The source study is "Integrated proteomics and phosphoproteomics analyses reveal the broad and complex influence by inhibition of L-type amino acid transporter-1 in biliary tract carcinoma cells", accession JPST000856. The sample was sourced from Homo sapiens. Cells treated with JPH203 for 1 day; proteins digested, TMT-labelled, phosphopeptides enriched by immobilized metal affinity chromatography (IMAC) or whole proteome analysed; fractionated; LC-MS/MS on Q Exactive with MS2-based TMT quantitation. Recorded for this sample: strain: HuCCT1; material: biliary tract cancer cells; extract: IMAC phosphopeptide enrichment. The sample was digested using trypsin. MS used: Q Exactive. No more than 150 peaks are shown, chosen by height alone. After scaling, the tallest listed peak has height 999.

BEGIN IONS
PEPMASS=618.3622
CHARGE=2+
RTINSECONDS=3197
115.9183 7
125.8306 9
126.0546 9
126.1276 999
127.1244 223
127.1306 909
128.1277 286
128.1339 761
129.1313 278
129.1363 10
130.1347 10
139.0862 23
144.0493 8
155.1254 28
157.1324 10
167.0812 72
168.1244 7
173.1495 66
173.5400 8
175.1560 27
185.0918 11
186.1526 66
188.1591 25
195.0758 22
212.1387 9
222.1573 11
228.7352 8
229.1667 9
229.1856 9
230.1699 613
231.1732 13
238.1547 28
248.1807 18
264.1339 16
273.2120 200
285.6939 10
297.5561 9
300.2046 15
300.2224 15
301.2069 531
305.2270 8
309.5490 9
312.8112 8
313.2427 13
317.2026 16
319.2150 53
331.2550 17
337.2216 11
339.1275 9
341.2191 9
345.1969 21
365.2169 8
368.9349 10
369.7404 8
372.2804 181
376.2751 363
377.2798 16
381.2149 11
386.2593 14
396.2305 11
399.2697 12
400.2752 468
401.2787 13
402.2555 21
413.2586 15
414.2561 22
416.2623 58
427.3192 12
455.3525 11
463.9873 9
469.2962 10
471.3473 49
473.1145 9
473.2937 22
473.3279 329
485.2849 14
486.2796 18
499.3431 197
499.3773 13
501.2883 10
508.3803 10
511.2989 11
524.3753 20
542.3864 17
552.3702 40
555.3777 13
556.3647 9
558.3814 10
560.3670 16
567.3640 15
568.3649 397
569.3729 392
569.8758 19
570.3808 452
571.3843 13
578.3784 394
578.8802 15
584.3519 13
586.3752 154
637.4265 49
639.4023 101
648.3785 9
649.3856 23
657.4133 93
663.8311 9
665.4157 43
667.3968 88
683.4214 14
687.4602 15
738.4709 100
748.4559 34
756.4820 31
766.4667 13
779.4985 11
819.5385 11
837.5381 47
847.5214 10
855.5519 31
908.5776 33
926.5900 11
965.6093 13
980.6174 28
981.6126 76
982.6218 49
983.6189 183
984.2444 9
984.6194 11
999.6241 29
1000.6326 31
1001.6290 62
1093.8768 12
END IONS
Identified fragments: 376.2751 (y1 +K[TMT6plex]); 473.3279 (y2 +P); 570.3808 (y3 +P); 301.2069 (b1 +[TMT6plex]-A); 400.2752 (b2 +V); 499.3431 (b3 +V); 552.3702 (y3-H2O); 639.4023 (y4-H3PO4); 738.4709 (y5-H3PO4); 369.7404 (y5-H3PO4(2+)); 837.5381 (y6-H3PO4); 568.3649 (b4-H3PO4); 665.4157 (b5-H3PO4); 273.2120 (a1); 372.2804 (a2); 471.3473 (a3); 230.1699 (tag ion); 126.1276 (reporter ion); 127.1244 (reporter ion); 127.1306 (reporter ion); 128.1277 (reporter ion); 128.1339 (reporter ion); 129.1313 (reporter ion); 129.1363 (reporter ion); 130.1347 (reporter ion); 231.1732 (tag ion iso1); 377.2798 (y1 iso1); 401.2787 (b2 iso1); 571.3843 (y3 iso1)
Top hit: [TMT6plex]-AVVS[Phospho]PPK[TMT6plex] (99%)
Molecular formula: C48[13C]8H97N10[15N]2O16P
Theoretical neutral mass: 1234.7092 Da
Error: +0.5 ppm
Order taken from the database: none